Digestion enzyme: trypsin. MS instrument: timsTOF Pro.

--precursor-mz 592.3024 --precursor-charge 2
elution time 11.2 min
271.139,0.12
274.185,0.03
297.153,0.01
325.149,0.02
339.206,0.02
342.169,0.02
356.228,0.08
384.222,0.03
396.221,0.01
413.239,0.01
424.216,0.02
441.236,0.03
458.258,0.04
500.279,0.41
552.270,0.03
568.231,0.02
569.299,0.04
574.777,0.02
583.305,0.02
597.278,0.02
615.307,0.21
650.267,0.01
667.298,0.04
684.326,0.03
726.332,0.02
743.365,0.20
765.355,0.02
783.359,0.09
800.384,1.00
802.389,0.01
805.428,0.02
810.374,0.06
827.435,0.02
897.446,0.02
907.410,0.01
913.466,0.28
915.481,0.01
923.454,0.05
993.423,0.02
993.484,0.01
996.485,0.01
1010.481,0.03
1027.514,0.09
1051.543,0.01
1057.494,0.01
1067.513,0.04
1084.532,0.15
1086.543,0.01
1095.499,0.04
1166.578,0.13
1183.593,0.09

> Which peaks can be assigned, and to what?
{"274.185": "y2", "500.279": "y4", "615.307": "y5", "743.365": "y6", "800.384": "y7", "913.466": "y8", "1027.514": "y9", "1084.532": "y10", "271.139": "b3", "384.222": "b4", "441.236": "b5", "569.299": "b6", "684.326": "b7", "726.332": "y6-NH3", "783.359": "y7-NH3", "1010.481": "y9-NH3", "1067.513": "y10-NH3", "424.216": "b5-NH3", "552.270": "b6-NH3", "667.298": "b7-NH3", "356.228": "a4", "583.305": "parent-H2O^2+", "1183.593": "parent"}

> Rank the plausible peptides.
VGNLGQDPEVR (0.99)

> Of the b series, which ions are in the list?
b3, b4, b5, b6 and b7.

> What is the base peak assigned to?
The ion at m/z 800.384 is y7, corresponding to the last 7 residues (GQDPEVR), charge 1+.

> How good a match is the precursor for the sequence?
Theory gives m/z 592.3069; the error is then -7.6 ppm.

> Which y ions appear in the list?
y2, y4, y5, y6, y7, y8, y9 and y10.